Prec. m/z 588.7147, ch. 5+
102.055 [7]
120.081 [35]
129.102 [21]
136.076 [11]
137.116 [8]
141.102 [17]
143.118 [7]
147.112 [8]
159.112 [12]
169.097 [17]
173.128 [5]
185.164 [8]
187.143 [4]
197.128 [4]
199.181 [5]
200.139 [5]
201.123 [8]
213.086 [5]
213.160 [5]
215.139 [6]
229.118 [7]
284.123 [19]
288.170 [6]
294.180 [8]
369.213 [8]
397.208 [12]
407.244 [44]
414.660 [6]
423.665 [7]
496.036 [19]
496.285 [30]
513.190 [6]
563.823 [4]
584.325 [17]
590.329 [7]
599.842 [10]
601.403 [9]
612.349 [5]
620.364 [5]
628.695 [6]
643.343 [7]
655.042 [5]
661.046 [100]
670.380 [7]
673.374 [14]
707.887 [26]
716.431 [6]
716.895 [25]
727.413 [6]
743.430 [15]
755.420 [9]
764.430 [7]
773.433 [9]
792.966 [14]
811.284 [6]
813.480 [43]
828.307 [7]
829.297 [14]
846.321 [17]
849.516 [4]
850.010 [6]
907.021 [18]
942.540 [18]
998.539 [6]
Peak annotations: y1 147.112 | y2 294.180 | y6 755.420 | y8 998.539 | y9^2 563.823 | y10^2 620.364 | y12^2 743.430 | y13^2 792.966 | y15^2 907.021 | y16^2 942.540 | y16^3 628.695 | y17^3 661.046 | b8 846.321 | y1-H2O 129.102 | b5-H2O 513.190 | b8-H2O 828.307 | b8-NH3 829.297 | a1 102.055 | int. PAD 284.123 | int. IPAD 397.208 | int. PADIVF 643.343 | immonium F 120.081
Interpretation: EGDQTSNNIPADIVFVLKDKPHNIFK
Estimated confidence: secure
Formula: C132H207N35O41; Calculated mass: 2938.5189 Da; Mass error: +6.2 ppm; Explained intensity: 43%; Bond coverage: 12 of 25; Protein match: DnaJ homolog subfamily B member 1 (DNAJB1, P25685); Taxon: Homo sapiens; Neutral mass: 2938.537 Da; Residues the ladder does not order: E1-N8, D12-I13, F15-V16, D19-K20, P21-I24

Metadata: Material from Homo sapiens was analysed. Peptides were generated by digestion with trypsin. How were the ions fragmented? By HCD.